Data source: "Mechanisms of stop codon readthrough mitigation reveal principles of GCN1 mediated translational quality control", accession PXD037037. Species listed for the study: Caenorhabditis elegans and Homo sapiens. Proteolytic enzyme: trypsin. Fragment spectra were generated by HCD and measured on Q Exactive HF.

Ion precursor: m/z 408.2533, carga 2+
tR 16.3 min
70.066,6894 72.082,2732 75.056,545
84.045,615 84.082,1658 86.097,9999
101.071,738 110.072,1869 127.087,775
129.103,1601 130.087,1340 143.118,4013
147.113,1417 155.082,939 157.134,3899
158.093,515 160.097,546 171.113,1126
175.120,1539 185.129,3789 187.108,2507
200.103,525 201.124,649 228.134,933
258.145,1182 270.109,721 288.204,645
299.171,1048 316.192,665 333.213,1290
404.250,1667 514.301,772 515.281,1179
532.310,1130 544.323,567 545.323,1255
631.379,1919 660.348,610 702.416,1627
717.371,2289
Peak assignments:
y1	147.11
y2	333.21
y3	404.25
y4	532.31
y5	631.38
y5^2+	316.19
y6	702.42
b2	185.13
y1-H2O	129.10
y1-NH3	130.09
y4-H2O	514.30
y4-NH3	515.28
y4-NH3^2+	258.15
a2	157.13
int. AV-CO	143.12
int. AV	171.11
int. QA	200.10
int. VQ	228.13
int. AVQ	299.17
immonium V	72.08
immonium Q-NH3	84.05
immonium K-NH3	84.08
immonium L/I	86.10
immonium Q	101.07
Leading candidate: LAVQAK[Carboxymethyl]K
Estimated confidence: 0.75
Observed mass: 814.492 Da